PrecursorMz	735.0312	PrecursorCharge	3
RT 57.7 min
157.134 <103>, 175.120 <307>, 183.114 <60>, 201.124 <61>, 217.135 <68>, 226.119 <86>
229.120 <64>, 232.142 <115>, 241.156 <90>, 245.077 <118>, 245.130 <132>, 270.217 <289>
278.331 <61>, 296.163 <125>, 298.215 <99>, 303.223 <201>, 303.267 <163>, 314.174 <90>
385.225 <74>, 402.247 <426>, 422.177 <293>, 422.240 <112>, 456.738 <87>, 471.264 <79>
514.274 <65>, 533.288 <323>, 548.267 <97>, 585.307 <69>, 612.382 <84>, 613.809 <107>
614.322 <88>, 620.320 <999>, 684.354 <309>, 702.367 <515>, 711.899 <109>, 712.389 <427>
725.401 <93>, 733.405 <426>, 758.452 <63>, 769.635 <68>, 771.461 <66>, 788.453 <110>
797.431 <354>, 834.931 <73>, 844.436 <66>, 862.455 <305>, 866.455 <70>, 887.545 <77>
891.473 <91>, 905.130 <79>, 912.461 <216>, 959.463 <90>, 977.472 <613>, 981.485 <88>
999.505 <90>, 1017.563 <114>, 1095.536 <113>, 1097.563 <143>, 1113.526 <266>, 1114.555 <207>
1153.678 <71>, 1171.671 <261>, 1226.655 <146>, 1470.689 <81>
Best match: AYHQK[Propionyl]IDSNLDELSMGLGR - very likely, 90%
Modifications: propionylation on K5
Elemental formula: C94H151N27O32S
Error: -1.0 ppm
Matched intensity: 57%
Cleavages seen: 13 of 18
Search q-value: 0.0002
Source protein: Synaptosomal-associated protein 29 (SNAP29, O95721)
Residues: 197-215
Protein's organism: Homo sapiens
Peak assignments:
- 175.120: y1
- 183.114: LS-18 internal
- 201.124: LS internal
- 229.120: ID internal
- 232.142: y2
- 245.077: DE internal
- 270.217: K[Propionyl]I-28 internal
- 298.215: K[Propionyl]I internal
- 385.225: y4-17
- 402.247: y4
- 456.738: b7^2
- 533.288: y5
- 548.267: b9-18^2
- 613.809: b10^2
- 620.320: y6
- 684.354: b5
- 733.405: y7
- 797.431: b6
- 844.436: y8-18
- 862.455: y8
- 912.461: b7
- 959.463: y9-18
- 977.472: y9
- 981.485: b8-18
- 999.505: b8
- 1095.536: b9-18
- 1113.526: b9
- 1470.689: b12

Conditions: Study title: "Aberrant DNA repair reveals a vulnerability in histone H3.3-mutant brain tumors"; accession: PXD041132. Taxon: Homo sapiens. Digested with trypsin. The instrument was Q Exactive HF, and the fragmentation method was HCD.